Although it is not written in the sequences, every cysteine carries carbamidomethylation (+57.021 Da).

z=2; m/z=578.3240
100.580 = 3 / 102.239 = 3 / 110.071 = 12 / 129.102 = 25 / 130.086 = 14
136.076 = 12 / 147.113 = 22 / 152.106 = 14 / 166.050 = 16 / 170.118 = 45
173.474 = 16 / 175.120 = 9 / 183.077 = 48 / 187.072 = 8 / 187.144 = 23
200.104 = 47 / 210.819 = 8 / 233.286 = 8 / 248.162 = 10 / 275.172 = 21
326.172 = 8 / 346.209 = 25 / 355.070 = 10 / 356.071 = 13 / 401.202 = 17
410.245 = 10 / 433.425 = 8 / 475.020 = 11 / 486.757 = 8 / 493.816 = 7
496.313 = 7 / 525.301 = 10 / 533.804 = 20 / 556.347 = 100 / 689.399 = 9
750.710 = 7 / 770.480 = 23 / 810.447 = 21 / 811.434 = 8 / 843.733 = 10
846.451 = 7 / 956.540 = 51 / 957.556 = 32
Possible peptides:
* AQGEK(+86.04)PLAGAK: fairly confident
Calculated monoisotopic mass: 1154.6295 Da
Intensity explained: 54%
Backbone bonds with an ion: 6 of 10
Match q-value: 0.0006
Neutral mass: 1154.633 Da
Peak annotations:
ion	m/z
y1	147.113
y3	275.172
y4	346.209
y6	556.347
y7	770.480
y9	956.540
b2	200.104
y1-H2O	129.102
y1-NH3	130.086
y10-H2O(2+)	533.804
b2-NH3	183.077
GE internal	187.072
GEK(+86.04) internal	401.202
K(+86.04)PLA internal	496.313

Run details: Source species: Mus musculus. Proteolysis: trypsin. Instrument used: Q Exactive Plus. Fragmentation used: HCD.